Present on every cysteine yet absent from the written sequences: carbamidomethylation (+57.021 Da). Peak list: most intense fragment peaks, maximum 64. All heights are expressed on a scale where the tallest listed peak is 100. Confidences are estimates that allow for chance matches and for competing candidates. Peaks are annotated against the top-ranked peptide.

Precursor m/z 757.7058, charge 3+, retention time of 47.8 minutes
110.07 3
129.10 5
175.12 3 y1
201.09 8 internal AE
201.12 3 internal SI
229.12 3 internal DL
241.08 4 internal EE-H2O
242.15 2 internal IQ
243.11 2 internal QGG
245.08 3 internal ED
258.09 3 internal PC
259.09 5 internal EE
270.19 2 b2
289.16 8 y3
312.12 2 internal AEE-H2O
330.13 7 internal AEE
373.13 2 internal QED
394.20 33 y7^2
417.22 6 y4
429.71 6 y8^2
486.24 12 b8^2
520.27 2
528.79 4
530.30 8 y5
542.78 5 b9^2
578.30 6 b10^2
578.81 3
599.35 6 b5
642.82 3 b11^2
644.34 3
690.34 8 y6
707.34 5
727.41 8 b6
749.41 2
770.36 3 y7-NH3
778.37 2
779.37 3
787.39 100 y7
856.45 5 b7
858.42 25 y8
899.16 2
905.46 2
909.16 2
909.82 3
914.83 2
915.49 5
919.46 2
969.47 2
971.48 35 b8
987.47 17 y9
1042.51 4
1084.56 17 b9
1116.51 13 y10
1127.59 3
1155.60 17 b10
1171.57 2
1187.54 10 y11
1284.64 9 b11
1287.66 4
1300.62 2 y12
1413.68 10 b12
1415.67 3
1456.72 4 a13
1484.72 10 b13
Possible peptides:
* IRESIQEDLAEEAPCLQGGR (0.99)
Modifications: only the fixed ones | Calculated mass: 2270.0961 Da | Share of listed intensity explained: 86% | Cleavages seen: 15 of 19 | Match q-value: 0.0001 | From protein: Phosphatidylinositol 3,4,5-trisphosphate 5-phosphatase 2 (INPPL1, O15357) | Protein positions: 1173-1192 | Neutral mass: 2270.096 Da | Order taken from the database: I1-R2, E3-I5

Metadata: The sample analysed here came from Homo sapiens. Sample details: strain: HAP1; material: cells; genotype: ADO knockout, transfected with JUNB-FLAG plasmid; health: chronic myelogenous leukemia derived cell line; treatment: non-targeting control siRNA; dose: 25 nM siRNA; medium: IMDM; extract: JUNB-FLAG immunoprecipitation (Flag-Trap), Arg-C digest. Setup: Orbitrap Eclipse, HCD.